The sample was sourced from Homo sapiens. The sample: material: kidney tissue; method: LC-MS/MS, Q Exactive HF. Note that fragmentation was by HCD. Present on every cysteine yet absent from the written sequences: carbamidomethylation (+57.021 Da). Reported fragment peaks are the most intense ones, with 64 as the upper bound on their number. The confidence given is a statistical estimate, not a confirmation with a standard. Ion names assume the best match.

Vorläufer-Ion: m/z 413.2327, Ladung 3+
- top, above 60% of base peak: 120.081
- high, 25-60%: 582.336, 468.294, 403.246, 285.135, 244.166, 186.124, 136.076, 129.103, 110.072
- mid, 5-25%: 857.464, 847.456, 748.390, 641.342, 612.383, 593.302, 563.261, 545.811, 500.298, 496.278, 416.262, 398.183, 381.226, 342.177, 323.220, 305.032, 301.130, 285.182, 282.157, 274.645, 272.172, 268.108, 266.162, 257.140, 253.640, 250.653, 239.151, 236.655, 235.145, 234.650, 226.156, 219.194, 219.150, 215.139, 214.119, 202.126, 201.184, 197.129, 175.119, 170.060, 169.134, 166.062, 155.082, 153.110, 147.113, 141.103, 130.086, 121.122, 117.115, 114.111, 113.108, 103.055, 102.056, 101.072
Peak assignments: 147.11 y1; 244.17 y2; 381.23 y3; 641.34 y5; 496.28 y8^2; 545.81 y9^2; 403.25 b3; 202.13 b3^2; 500.30 b4; 250.65 b4^2; 857.46 b7; 129.10 y1-H2O; 130.09 y1-NH3; 226.16 y2-H2O; 219.15 a2; 398.18 internal-PYH; 110.07 imm(H); 120.08 imm(F); 136.08 imm(Y)
Leading candidate: FVRPPPYHPK
P(correct): 99%
Monoisotopic mass: 1236.6768 Da
Mass error: -0.4 ppm
Matched intensity: 44%
Protein: Large ribosomal subunit protein mL38 (MRPL38, Q96DV4)
Organism: Homo sapiens
Stretches of unproven order: P6-Y7